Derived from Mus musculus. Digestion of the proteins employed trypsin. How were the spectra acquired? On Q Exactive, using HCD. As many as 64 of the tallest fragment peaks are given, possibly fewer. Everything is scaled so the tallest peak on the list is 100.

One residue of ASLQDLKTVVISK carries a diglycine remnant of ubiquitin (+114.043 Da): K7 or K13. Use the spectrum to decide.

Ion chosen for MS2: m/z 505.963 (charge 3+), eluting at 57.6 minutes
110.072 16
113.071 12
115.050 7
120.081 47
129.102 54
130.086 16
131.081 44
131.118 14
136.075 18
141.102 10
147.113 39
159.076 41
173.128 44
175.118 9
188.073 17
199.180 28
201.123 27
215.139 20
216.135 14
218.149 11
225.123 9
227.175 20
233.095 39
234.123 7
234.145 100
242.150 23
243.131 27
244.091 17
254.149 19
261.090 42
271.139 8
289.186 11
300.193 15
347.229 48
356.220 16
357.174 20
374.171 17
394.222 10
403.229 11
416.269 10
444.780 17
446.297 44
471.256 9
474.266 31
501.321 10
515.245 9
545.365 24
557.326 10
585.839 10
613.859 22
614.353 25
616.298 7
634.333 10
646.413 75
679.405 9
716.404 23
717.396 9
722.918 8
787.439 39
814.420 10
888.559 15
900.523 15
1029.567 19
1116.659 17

K7, not K13, is consistent with y2 at 234.145, y3 at 347.229 and y6 at 646.413. K7 is the modified position, so the peptide reads ASLQDLK[GG]TVVISK.

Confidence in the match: 99%
Fragment ions:
  147.113 y1 +K
  234.145 y2 +S
  347.229 y3 +I
  446.297 y4 +V
  545.365 y5 +V
  646.413 y6 +T
  444.780 y7++ +K[GG]
  501.321 y8++ +L
  1116.659 y9 +D
  679.405 y11++ +LQ
  722.918 y12++ +S
  159.076 b2 +AS
  515.245 b5 +LQD
  129.102 y1-H2O
  130.086 y1-NH3
  216.135 y2-H2O
  215.139 y4-NH3++
  613.859 y10-H2O++
  614.353 y10-NH3++
  254.149 b3-H2O
  131.081 a2
  173.128 internal SL-CO
  201.123 internal SL
  242.150 internal LQ
  244.091 internal QD
  300.193 internal TVV
  357.174 internal LQD
  471.256 internal DLK[GG]